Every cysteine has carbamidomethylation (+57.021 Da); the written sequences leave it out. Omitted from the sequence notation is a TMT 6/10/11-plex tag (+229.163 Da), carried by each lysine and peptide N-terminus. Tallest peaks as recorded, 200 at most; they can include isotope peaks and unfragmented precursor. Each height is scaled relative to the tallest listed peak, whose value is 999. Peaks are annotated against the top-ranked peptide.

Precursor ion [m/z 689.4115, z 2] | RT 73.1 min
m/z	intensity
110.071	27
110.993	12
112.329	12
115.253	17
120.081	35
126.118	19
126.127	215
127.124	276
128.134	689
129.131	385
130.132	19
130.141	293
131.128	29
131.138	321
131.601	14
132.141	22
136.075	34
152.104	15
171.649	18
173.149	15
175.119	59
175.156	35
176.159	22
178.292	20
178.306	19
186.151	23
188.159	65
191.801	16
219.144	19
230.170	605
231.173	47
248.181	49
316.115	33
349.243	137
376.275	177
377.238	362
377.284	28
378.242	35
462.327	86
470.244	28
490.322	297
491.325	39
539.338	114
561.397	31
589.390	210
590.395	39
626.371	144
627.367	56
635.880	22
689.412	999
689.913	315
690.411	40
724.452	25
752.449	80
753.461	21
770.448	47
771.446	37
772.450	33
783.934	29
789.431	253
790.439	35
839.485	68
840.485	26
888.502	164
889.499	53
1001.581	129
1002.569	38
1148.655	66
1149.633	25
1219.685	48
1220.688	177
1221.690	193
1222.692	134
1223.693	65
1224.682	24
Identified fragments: 376.275 [y1 +K]; 539.338 [y2 +Y]; 626.371 [y3 +S]; 789.431 [y4 +Y]; 888.502 [y5 +V]; 1001.581 [y6 +I]; 377.238 [b1 +F]; 490.322 [b2 +I]; 589.390 [b3 +V]; 752.449 [b4 +Y]; 839.485 [b5 +S]; 349.243 [a1]; 462.327 [a2]; 561.397 [a3]; 689.412 [parent(2+)]; 120.081 [Imm-F]; 136.075 [Imm-Y]; 230.170 [tag ion]; 126.118 [reporter]; 126.127 [reporter]; 127.124 [reporter]; 128.134 [reporter]; 129.131 [reporter]; 130.132 [reporter]; 130.141 [reporter]; 131.138 [reporter]; 132.141 [reporter isotope]; 231.173 [tag ion isotope]; 378.242 [b1 isotope]; 491.325 [b2 isotope]; 590.395 [b3 isotope]; 689.913 [parent(2+) isotope]; 690.411 [parent(2+) 2nd isotope]; 790.439 [y4 isotope]; 840.485 [b5 isotope]; 889.499 [y5 isotope]
Match: FIVYSYK
Confidence: 99%
Formula: C63[13C]8H106N10[15N]2O15
Precursor error: -1.8 ppm
Explained intensity: 81%
Cleavages seen: 6 of 6
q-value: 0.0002
Measured neutral mass: 1376.808 Da

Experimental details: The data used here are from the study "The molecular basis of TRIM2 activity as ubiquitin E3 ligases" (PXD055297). Species in the dataset: Homo sapiens and Mus musculus. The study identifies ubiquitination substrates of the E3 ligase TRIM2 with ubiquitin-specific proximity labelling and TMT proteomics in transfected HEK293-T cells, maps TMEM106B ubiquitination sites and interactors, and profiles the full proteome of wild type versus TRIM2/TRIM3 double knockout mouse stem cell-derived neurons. Conditions of this sample: method: TMT isobaric labelling, high pH reversed-phase fractionation, nanoLC-MS/MS DDA; fraction: fraction 7. Peptides were generated by digestion with trypsin. Fragmentation | HCD.